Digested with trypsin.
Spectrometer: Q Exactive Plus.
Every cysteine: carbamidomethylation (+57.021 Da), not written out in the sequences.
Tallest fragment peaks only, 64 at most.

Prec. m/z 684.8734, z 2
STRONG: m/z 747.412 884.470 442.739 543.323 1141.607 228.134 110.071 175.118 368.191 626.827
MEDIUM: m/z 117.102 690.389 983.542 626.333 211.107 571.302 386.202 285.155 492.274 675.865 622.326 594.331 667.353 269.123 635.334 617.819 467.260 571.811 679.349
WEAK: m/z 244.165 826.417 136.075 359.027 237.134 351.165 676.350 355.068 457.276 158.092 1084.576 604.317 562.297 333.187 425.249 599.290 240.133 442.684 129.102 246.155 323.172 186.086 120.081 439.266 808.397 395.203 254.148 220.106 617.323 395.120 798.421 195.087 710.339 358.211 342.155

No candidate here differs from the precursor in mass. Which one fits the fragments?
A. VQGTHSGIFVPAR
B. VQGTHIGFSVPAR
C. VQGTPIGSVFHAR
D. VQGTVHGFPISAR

VQGTVHGFPISAR, choice D. Matched b and y ions per candidate: 12 for A, 12 for B, 12 for C and 21 for D.

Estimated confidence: high
Marked peaks: immonium H at 110.071, immonium F at 120.081, y1-NH3 at 158.092, y1 at 175.118, internal QG at 186.086, internal HG at 195.087, b2-NH3 at 211.107, b2 at 228.134, internal VH at 237.134, y2 at 246.155, b3 at 285.155, y3 at 333.187, internal HGF at 342.155, internal FPI at 358.211, b4-H2O at 368.191, b4 at 386.202, internal GTVH at 395.203, y8(2+) at 442.739, b5-H2O at 467.260, y9(2+) at 492.274, y5 at 543.323, b11(2+) at 562.297, y11(2+) at 571.302, a6 at 594.331, b6-H2O at 604.317, b6 at 622.326, y12-H2O(2+) at 626.333, y12-NH3(2+) at 626.827, y12(2+) at 635.334, precursor-H2O(2+) at 675.865, precursor-NH3(2+) at 676.350, b7 at 679.349, y6 at 690.389, y7 at 747.412, a8 at 798.421, b8 at 826.417, y8 at 884.470, y9 at 983.542, y10 at 1084.576, y11 at 1141.607